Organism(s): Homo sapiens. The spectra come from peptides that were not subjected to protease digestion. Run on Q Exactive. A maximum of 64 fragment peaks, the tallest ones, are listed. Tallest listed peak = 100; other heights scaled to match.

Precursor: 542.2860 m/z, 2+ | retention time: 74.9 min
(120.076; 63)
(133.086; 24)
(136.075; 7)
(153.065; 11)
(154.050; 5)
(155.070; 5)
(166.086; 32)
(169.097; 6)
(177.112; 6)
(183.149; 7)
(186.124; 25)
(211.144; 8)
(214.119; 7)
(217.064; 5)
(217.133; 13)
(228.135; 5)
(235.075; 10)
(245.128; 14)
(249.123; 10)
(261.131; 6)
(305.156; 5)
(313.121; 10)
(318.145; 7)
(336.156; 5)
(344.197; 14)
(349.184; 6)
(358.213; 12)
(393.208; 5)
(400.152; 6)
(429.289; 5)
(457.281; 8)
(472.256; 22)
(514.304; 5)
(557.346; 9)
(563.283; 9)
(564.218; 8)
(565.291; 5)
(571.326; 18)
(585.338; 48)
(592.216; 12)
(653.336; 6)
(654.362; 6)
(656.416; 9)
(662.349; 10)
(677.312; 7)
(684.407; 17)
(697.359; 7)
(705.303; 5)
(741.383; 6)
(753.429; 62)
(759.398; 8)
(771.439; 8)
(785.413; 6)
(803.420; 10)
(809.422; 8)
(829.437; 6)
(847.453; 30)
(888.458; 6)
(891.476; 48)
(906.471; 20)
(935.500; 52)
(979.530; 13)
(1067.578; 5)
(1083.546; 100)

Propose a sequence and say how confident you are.
LPFVGAVSM(ox)F
ID confidence: 99%

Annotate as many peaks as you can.
166.086	y1
183.149	a2
211.144	b2
228.135	internal VGA
249.123	y2-CH4SO
313.121	y2
336.156	y3-CH4SO
344.197	internal PFV
358.213	b3
400.152	y3
429.289	a4
457.281	b4
472.256	internal PFVGA
514.304	b5
557.346	a6
563.283	y6-CH4SO
571.326	internal PFVGAV
585.338	b6
656.416	a7
662.349	y7-CH4SO
684.407	b7
753.429	b8-H2O
771.439	b8
809.422	y8-CH4SO
906.471	y9-CH4SO
1083.546	precursor

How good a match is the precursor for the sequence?
+9.6 ppm, based on a calculated m/z of 542.2808.

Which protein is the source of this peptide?
Extended synaptotagmin-1 (ESYT1, Q9BSJ8), residues 254 to 263.

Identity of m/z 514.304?
m/z: 514.304 | Ion: b5 | Description: the first 5 residues (LPFVG), charge 1+